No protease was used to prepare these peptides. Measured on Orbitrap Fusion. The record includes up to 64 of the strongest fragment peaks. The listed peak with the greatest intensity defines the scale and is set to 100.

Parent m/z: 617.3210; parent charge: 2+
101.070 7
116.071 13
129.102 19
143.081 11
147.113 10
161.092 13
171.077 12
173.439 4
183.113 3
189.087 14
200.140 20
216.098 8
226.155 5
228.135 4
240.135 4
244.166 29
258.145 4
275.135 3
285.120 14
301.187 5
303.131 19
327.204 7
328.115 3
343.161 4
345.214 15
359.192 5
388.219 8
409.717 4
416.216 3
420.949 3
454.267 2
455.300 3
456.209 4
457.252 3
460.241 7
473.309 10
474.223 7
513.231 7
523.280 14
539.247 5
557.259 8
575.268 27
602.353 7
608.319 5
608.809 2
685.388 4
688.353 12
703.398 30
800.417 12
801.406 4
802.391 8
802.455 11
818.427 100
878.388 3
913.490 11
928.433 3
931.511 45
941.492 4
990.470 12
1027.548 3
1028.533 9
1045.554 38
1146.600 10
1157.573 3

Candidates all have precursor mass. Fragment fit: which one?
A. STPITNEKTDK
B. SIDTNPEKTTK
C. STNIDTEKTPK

The peptide is STNIDTEKTPK (C). The number of matched b and y ions is 5 for A, 3 for B and 16 for C.

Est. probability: 0.99
Identified fragments:
| m/z | ion |
|---|---|
| 147.11 | y1 |
| 244.17 | y2 |
| 345.21 | y3 |
| 473.31 | y4 |
| 602.35 | y5 |
| 703.40 | y6 |
| 818.43 | y7 |
| 409.72 | y7²⁺ |
| 931.51 | y8 |
| 1045.55 | y9 |
| 523.28 | y9²⁺ |
| 1146.60 | y10 |
| 189.09 | b2 |
| 303.13 | b3 |
| 416.22 | b4 |
| 990.47 | b9 |
| 129.10 | y1-H2O |
| 226.16 | y2-H2O |
| 327.20 | y3-H2O |
| 455.30 | y4-H2O |
| 685.39 | y6-H2O |
| 800.42 | y7-H2O |
| 801.41 | y7-NH3 |
| 457.25 | y8-H2O²⁺ |
| 1027.55 | y9-H2O |
| 1028.53 | y9-NH3 |
| 171.08 | b2-H2O |
| 285.12 | b3-H2O |
| 513.23 | b5-H2O |
| 161.09 | a2 |
| 275.14 | a3 |
| 388.22 | a4 |
| 608.32 | prec-H2O²⁺ |
| 608.81 | prec-NH3²⁺ |
| 200.14 | int NI-CO |
| 216.10 | int TN |
| 228.14 | int NI |
| 240.14 | int EK-H2O |
| 258.15 | int EK |
| 343.16 | int NID |
| 359.19 | int TEK |
| 460.24 | int TEKT |
| 474.22 | int DTEK |